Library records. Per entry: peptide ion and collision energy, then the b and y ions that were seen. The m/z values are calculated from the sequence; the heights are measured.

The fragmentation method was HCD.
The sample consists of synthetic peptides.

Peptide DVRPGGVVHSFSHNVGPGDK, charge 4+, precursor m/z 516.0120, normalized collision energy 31
147.113 322 (y1), 208.611 33 (y4^2),
215.103 26 (b2), 262.140 77 (y2),
263.143 12 (b5^2), 286.656 13 (y6^2),
291.653 21 (b6^2), 319.161 54 (y3),
371.204 56 (b3), 412.206 66 (y8^2),
416.214 317 (y4), 427.871 276 (y12^3),
455.723 68 (y9^2), 459.234 526 (b13^3),
460.893 81 (y13^3), 468.257 27 (b4),
473.235 999 (y5), 497.248 918 (b14^3),
502.767 225 (b10^2), 529.257 69 (y10^2),
530.271 103 (b15^3), 549.278 125 (b16^3),
564.281 81 (y17^3), 572.304 340 (y6),
572.773 363 (y11^2), 576.301 53 (b11^2),
582.299 295 (b6), 600.636 40 (b18^3),
616.315 44 (y18^3), 619.817 274 (b12^2),
638.978 98 (b19^3), 641.302 340 (y12^2),
649.338 20 (y19^3), 681.368 502 (b7),
686.347 242 (y7), 688.347 207 (b13^2),
690.836 51 (y13^2), 745.368 162 (b14^2),
780.436 411 (b8), 794.903 40 (b15^2),
823.406 68 (y8), 823.413 68 (b16^2),
910.438 29 (y9), 1057.506 17 (y10),
1144.538 20 (y11), 1238.628 26 (b12)

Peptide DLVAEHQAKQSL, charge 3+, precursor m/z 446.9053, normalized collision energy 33
110.071 395 (imm(H)), 132.102 493 (y1),
219.134 582 (y2), 229.118 999 (b2),
328.187 143 (b3), 333.166 24 (b6^2),
347.193 138 (y3), 406.225 789 (y7^2),
470.746 250 (y8^2), 475.287 182 (y4),
506.265 944 (y9^2), 546.325 226 (y5),
555.799 957 (y10^2), 604.307 42 (b11^2),
612.341 25 (y11^2), 665.325 99 (b6),
674.383 184 (y6), 793.384 79 (b7),
811.442 152 (y7), 940.485 31 (y8),
1011.522 43 (y9)

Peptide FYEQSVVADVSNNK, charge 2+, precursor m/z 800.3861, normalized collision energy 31
147.113 41 (y1), 261.156 109 (y2),
311.139 575 (b2), 375.199 128 (y3),
440.182 234 (b3), 462.231 477 (y4),
561.299 326 (y5), 568.240 111 (b4),
580.799 7 (y11^2), 655.272 75 (b5),
676.326 320 (y6), 747.363 739 (y7),
754.341 49 (b6), 846.432 999 (y8),
853.409 26 (b7), 945.500 373 (y9),
1032.532 600 (y10), 1039.473 8 (b9),
1160.591 225 (y11), 1289.633 262 (y12),
1452.697 11 (y13)

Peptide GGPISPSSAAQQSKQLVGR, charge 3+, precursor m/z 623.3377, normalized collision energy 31
115.050 7 (b2), 175.119 21 (y1),
212.103 216 (b3), 232.140 93 (y2),
325.187 51 (b4), 331.209 38 (y3),
412.219 85 (b5), 444.293 38 (y4),
509.272 15 (b6), 522.301 11 (y9^2),
557.820 39 (y10^2), 572.352 50 (y5),
593.339 35 (y11^2), 596.304 5 (b7),
636.855 98 (y12^2), 680.371 126 (y13^2),
700.446 28 (y6), 728.897 999 (y14^2),
772.413 846 (y15^2), 787.478 78 (y7),
825.410 4 (b10), 828.955 82 (y16^2),
877.481 6 (y17^2), 915.537 71 (y8),
1043.596 62 (y9), 1114.633 58 (y10),
1185.670 21 (y11), 1272.702 11 (y12),
1359.734 22 (y13)

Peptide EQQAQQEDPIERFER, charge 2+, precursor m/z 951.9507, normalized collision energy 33
175.119 191 (y1), 258.108 93 (b2),
304.162 27 (y2), 386.167 87 (b3),
451.230 77 (y3), 457.204 82 (b4),
473.759 482 (y7^2), 531.272 25 (y8^2),
585.263 70 (b5), 607.331 99 (y4),
659.823 10 (y10^2), 713.321 44 (b6),
723.852 10 (y11^2), 736.374 8 (y5),
759.371 44 (y12^2), 823.400 44 (y13^2),
842.364 24 (b7), 887.429 171 (y14^2),
946.510 999 (y7), 957.391 126 (b8),
1061.537 40 (y8), 1190.580 8 (y9),
1452.671 9 (b12), 1599.740 9 (b13),
1728.782 21 (b14)

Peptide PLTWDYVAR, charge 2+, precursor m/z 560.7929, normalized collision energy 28
175.119 84 (y1), 211.144 507 (b2),
246.156 32 (y2), 312.192 232 (b3),
345.224 17 (y3), 455.725 28 (y7^2),
498.271 28 (b4), 508.288 159 (y4),
512.267 19 (y8^2), 613.298 49 (b5),
623.315 184 (y5), 809.394 377 (y6),
910.442 999 (y7), 1023.526 222 (y8)

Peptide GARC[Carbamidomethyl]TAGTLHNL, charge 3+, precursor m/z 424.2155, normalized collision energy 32
129.066 176 (b2), 132.102 243 (y1),
246.145 136 (y2), 273.626 148 (b5^2),
285.167 298 (b3), 299.171 60 (y5^2),
383.204 999 (y3), 445.198 291 (b4),
496.288 437 (y4), 546.245 764 (b5),
571.790 43 (y10^2), 597.336 152 (y5),
617.282 221 (b6), 654.357 863 (y6),
674.304 163 (b7), 725.394 148 (y7),
775.352 33 (b8), 888.436 72 (b9)

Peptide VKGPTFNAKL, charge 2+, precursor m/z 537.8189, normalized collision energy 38
132.102 175 (y1), 228.171 448 (b2),
242.150 8 (b5^2), 260.197 568 (y2),
285.192 142 (b3), 331.234 228 (y3),
395.727 81 (y7^2), 445.277 351 (y4),
483.293 17 (b5), 488.285 223 (y9^2),
592.345 250 (y5), 630.361 61 (b6),
693.393 123 (y6), 744.404 95 (b7),
790.446 218 (y7), 815.441 87 (b8),
847.467 999 (y8), 943.536 19 (b9),
975.562 110 (y9)

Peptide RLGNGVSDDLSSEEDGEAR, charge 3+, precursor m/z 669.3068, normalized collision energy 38
175.119 246 (y1), 246.156 275 (y2),
327.214 41 (b3), 432.220 424 (y4),
498.278 251 (b5), 547.247 292 (y5),
597.347 294 (b6), 676.290 248 (y6),
684.379 53 (b7), 799.406 127 (b8),
805.332 184 (y7), 892.364 313 (y8),
914.433 999 (b9), 979.396 337 (y9),
1027.517 102 (b10)